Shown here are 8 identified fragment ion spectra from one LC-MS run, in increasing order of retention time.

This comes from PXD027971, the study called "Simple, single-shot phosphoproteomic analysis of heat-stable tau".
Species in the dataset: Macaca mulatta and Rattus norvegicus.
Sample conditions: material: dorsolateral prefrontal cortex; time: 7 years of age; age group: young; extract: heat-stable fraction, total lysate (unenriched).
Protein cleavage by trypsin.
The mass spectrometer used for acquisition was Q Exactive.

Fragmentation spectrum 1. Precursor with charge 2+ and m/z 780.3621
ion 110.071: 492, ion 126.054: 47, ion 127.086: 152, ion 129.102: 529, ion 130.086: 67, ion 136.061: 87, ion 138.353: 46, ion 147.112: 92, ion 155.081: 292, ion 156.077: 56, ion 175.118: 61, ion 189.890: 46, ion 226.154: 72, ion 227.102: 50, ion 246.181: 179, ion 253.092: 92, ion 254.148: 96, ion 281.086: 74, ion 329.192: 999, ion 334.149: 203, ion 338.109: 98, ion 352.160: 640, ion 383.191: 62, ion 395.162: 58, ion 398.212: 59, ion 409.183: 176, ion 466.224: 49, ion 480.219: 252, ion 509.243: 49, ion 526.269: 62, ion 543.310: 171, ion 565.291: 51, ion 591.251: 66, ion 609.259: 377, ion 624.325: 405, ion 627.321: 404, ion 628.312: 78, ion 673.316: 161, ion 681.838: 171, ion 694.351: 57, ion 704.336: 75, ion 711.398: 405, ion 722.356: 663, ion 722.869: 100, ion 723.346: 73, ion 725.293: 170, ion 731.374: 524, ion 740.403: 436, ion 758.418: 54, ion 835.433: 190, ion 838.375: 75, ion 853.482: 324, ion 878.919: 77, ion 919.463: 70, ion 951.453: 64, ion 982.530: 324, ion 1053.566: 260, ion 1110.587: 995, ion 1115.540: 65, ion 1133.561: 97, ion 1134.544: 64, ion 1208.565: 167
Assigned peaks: 329.192 is y3, 1110.587 is y11-H3PO4, 722.356 is b7, 352.160 is b3, 731.374 is precursor-H3PO4++, 110.071 is immonium H, 740.403 is y7-H3PO4, 624.325 is y12-H3PO4++, 627.321 is y6-H3PO4, 609.259 is b6, 853.482 is y8-H3PO4, 982.530 is y9-H3PO4, 155.081 is int. PG, 1053.566 is y10-H3PO4, 480.219 is b5, 334.149 is b3-H2O, 835.433 is b8, 409.183 is b4, 681.838 is y13-H3PO4++, 725.293 is y6, 1208.565 is y11, 673.316 is y12++, 127.086 is int. PG-CO, 1133.561 is b11-H3PO4, 253.092 is int. DH, 838.375 is y7, 704.336 is b7-H2O, 591.251 is b6-H2O, 951.453 is y8, 526.269 is y5-H3PO4, 175.118 is y1, 398.212 is y4-H3PO4, 694.351 is a7
Peptide call: VDHGAEIITQS(+79.97)PGR (98%)
Theoretical neutral mass: 1558.7141 Da
Precursor mass error: -2.8 ppm

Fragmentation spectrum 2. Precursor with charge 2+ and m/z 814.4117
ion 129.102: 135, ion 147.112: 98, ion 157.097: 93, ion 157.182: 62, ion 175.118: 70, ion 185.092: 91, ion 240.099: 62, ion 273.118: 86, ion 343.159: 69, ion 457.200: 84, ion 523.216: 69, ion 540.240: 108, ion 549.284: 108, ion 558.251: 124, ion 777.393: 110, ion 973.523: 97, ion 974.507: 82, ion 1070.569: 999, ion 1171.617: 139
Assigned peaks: 1070.569 is y10, 1171.617 is y11, 129.102 is y1-H2O, 558.251 is b6, 777.393 is y7, 549.284 is y5, 540.240 is b6-H2O, 147.112 is y1, 973.523 is y9, 157.097 is a2, 185.092 is b2, 273.118 is int. TGN, 457.200 is b5, 343.159 is b4
Peptide call: SPTGNTPPVIDSVSEK (99%)
Theoretical neutral mass: 1626.8101 Da
Precursor mass error: -0.8 ppm

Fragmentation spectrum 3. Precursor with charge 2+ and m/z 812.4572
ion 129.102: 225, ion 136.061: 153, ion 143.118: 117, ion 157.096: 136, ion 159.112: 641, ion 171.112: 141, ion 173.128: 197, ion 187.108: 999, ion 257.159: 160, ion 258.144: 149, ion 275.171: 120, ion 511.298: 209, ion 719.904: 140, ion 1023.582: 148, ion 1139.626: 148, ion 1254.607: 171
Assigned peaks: 187.108 is b2, 159.112 is a2, 129.102 is y1-H2O, 511.298 is y4, 257.159 is y2-H2O, 258.144 is y2-NH3, 1023.582 is y9, 275.171 is y2
Peptide call: SVVSLDGDKLVHVQK (90%)
Theoretical neutral mass: 1622.8992 Da
Precursor mass error: +0.4 ppm

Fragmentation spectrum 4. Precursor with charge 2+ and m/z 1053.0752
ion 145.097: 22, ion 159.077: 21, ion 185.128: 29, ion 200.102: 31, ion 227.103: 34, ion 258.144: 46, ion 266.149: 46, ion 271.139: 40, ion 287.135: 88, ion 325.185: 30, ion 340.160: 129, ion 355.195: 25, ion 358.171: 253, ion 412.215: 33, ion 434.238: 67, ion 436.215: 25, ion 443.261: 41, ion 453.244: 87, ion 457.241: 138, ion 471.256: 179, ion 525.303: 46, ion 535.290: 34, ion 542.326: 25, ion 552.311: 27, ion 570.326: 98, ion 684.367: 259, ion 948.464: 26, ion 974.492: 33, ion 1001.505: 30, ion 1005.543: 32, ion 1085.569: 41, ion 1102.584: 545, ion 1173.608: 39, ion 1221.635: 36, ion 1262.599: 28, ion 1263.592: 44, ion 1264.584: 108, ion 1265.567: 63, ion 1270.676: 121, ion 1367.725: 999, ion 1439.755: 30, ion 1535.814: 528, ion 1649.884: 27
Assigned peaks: 1367.725 is y13, 1102.584 is y10, 1535.814 is y15, 684.367 is y13++, 358.171 is int. SAQA, 457.241 is b5, 1270.676 is y12, 570.326 is b6, 287.135 is int. SAQ, 434.238 is int. PAPPA, 258.144 is b3, 266.149 is int. PAP, 1085.569 is y10-NH3, 271.139 is int. AQA, 1173.608 is y11, 1005.543 is y9, 200.102 is int. AQ, 185.128 is int. AL, 552.311 is b6-H2O, 542.326 is a6, 159.077 is int. SA
Peptide call: VSAQALPAPPAPPGSQTFLQK (90%)
Theoretical neutral mass: 2104.1317 Da
Precursor mass error: +2.0 ppm
Protein match: WAS/WASL interacting protein family member 3 (WIPF3, A0A1D5RB54)

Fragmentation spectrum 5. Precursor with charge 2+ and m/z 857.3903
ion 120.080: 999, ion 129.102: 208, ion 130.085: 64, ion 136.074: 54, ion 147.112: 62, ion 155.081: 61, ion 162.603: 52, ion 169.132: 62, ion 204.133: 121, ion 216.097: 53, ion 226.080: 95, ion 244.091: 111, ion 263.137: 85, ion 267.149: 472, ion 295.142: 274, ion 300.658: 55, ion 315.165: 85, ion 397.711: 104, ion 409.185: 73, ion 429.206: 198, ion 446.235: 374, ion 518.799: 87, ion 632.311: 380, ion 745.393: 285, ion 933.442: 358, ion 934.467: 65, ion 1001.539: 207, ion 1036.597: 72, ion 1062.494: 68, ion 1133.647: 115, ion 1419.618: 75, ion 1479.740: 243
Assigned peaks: 120.080 is immonium F, 267.149 is a2, 632.311 is y5, 446.235 is y4, 745.393 is y6, 295.142 is b2, 129.102 is y1-H2O, 429.206 is y4-NH3, 204.133 is y2, 244.091 is int. NE, 226.080 is int. NE-H2O, 315.165 is y3-NH3, 1419.618 is y12, 409.185 is b3, 1062.494 is y9, 130.085 is y1-NH3, 147.112 is y1, 216.097 is int. NE-CO
Peptide call: FFNENEGMLWNQGK (99%)
Theoretical neutral mass: 1712.7617 Da
Precursor mass error: +2.5 ppm

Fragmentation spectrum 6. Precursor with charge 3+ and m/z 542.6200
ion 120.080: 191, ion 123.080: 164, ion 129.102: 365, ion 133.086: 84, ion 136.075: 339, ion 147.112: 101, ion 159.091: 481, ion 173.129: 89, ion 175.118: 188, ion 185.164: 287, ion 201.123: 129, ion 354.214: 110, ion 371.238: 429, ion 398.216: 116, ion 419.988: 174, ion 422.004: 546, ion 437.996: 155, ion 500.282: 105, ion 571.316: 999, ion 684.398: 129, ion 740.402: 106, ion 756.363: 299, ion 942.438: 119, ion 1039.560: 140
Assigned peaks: 571.316 is y5, 159.091 is immonium W, 371.238 is y3, 756.363 is b7, 120.080 is immonium F, 175.118 is y1, 684.398 is y6, 942.438 is b8, 398.216 is b3, 354.214 is y3-NH3, 500.282 is y4
Peptide call: FHLATADWIAEPVR (99%)
Theoretical neutral mass: 1624.8362 Da
Precursor mass error: +1.2 ppm

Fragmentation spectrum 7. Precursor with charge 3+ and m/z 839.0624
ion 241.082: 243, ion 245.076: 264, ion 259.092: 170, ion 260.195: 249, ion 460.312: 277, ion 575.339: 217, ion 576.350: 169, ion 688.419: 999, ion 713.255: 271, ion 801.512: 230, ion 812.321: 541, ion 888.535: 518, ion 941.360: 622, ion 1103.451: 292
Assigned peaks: 688.419 is y6, 888.535 is y8, 460.312 is y4, 245.076 is int. DE, 260.195 is y2, 241.082 is int. EE-H2O, 801.512 is y7, 575.339 is y5, 259.092 is int. EE
Peptide call: AIPPGC(+57.02)GDEVEEEDESILDTVIK (90%)
Theoretical neutral mass: 2514.1683 Da
Precursor mass error: -1.2 ppm
Protein match: Complexin-1 (CPLX1, H9FP10)

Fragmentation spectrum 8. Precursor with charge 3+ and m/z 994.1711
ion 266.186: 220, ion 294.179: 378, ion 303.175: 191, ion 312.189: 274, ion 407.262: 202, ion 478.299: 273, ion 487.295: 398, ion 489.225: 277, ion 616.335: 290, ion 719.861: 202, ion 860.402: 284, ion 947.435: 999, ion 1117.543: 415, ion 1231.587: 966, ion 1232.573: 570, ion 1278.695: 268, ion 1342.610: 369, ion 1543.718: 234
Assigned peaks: 947.435 is y8, 1231.587 is y11, 1117.543 is y10, 487.295 is y4, 294.179 is int. PPV, 1342.610 is y12-NH3, 616.335 is y5, 860.402 is y7, 489.225 is b5, 478.299 is int. PPVIA, 407.262 is int. PPVI, 303.175 is y2
Peptide call: ATTQSPSWTAPPVIALQNGLSEDEALQR (90%)
Theoretical neutral mass: 2979.4938 Da
Precursor mass error: -0.8 ppm